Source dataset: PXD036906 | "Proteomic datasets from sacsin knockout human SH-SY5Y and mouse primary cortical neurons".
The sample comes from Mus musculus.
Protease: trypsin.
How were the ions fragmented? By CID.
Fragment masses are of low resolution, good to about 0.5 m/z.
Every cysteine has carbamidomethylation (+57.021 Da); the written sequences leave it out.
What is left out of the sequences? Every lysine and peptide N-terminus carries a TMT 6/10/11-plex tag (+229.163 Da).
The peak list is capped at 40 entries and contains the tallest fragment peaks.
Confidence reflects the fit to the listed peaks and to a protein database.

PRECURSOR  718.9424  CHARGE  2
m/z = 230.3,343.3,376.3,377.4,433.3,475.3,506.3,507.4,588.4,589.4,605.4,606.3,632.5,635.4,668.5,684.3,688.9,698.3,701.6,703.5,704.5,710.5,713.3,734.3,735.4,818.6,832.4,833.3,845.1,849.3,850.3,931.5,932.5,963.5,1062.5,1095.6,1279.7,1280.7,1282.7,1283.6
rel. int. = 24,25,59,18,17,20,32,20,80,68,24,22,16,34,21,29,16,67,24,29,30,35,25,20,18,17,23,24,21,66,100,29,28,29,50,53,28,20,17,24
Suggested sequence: LYVEDLVK (firm, 99%)
Mods: only the fixed ones
Elemental formula: C62[13C]8H115N11[15N]2O18
Calculated monoisotopic mass: 1435.8692 Da
Matched intensity: 33%
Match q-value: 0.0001
Protein match: Leucine-rich repeat-containing protein 49 (Lrrc49, Q91YK0)
Neutral mass: 1435.870 Da
Stretches of unproven order: none
Assignments: 343.3 b1 | 376.3 y1 | 377.4 y1 M+1 | 475.3 y2 | 506.3 b2 | 588.4 y3 | 605.4 b3 | 703.5 y4 | 734.3 b4 | 832.4 y5 | 849.3 b5 | 931.5 y6